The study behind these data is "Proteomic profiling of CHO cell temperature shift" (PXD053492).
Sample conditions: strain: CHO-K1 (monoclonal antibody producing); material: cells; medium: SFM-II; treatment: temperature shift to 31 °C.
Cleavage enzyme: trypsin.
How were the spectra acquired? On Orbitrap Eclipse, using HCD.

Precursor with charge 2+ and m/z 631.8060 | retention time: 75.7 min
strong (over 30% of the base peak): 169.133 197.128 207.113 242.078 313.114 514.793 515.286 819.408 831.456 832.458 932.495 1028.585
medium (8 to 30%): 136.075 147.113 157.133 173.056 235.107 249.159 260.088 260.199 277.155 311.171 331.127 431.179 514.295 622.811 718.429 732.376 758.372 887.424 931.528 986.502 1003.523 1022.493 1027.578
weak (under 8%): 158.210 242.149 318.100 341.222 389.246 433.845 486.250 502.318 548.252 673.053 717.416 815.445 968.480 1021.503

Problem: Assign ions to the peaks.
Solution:
147.113: y1
173.056: b2
242.078: b3-H2O
260.088: b3
313.114: b4-H2O
331.127: b4
389.246: y3
431.179: int(ISDD)
502.318: y4
622.811: p-H2O^2
732.376: y6
819.408: y7
932.495: y8
986.502: y9-NH3
1003.523: y9

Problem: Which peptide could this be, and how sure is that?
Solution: DGSAISDDLLEK, probability 0.99